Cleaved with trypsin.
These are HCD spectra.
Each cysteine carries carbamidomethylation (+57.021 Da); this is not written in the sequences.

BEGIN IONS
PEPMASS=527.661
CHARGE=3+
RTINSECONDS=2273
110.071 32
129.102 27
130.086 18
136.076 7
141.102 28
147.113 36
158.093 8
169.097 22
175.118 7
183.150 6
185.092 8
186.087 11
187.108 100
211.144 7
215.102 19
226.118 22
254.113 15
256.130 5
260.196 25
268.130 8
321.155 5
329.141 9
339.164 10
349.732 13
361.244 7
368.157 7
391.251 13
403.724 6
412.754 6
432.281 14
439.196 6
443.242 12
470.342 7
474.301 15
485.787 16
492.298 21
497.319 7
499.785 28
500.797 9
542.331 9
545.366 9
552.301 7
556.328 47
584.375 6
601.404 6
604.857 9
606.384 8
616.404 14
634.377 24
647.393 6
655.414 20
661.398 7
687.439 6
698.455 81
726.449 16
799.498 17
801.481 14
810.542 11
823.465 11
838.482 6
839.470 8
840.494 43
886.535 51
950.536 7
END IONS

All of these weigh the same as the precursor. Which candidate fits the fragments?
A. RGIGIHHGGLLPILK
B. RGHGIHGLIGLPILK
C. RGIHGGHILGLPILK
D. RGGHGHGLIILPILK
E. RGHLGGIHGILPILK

The answer is RGIGIHHGGLLPILK, option A. Matched b and y ions per candidate: 11 for A, 7 for B, 7 for C, 8 for D and 8 for E.

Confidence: 0.99
Ion assignments: 556.328 (b11++), 147.113 (y1), 110.071 (imm. H), 499.785 (b10++), 129.102 (y1-H2O), 260.196 (y2), 634.377 (b6), 130.086 (y1-NH3), 474.301 (y9++), 443.242 (b9++), 810.542 (y8), 604.857 (b12++), 606.384 (a6), 661.398 (b13++), 497.319 (b5)